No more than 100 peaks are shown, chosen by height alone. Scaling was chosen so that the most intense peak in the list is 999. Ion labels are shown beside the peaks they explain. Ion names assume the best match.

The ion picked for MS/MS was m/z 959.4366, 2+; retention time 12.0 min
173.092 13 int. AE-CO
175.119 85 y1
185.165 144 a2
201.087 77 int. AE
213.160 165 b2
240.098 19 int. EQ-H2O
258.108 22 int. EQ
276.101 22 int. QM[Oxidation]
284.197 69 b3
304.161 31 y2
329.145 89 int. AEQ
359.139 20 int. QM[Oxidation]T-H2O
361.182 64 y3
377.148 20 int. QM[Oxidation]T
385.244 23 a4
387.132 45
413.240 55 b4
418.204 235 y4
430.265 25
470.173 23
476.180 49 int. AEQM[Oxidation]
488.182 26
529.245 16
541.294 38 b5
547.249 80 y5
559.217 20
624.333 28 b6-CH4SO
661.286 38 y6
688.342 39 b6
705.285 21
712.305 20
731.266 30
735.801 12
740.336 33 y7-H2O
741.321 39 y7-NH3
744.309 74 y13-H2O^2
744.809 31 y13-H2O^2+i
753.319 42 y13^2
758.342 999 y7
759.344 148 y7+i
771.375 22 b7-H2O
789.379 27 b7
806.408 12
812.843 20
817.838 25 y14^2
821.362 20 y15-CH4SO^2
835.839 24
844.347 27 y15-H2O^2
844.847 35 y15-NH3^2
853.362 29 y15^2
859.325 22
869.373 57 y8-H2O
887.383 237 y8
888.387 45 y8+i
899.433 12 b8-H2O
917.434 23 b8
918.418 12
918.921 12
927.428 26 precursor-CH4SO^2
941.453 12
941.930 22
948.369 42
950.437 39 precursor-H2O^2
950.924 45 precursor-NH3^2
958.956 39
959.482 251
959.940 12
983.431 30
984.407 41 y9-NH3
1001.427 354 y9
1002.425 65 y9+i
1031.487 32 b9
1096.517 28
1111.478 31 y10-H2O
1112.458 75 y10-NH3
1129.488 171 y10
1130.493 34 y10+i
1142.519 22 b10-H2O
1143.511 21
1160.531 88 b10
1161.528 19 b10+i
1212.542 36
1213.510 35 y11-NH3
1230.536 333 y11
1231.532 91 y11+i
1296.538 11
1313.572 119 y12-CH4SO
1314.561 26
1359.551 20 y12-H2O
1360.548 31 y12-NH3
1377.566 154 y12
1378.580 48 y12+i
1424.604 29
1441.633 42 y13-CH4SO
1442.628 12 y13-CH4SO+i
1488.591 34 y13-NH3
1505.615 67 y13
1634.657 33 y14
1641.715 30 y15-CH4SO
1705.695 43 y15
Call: LVAEQM[Oxidation]TQNEPNEGGER
Probability correct: 99%
Precursor error: +2.7 ppm
Share of listed intensity explained: 86%
Bond coverage: 15 of 16
Residues whose order the peaks leave open: L1-V2

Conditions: The protease here was trypsin. Fragmentation was carried out by HCD.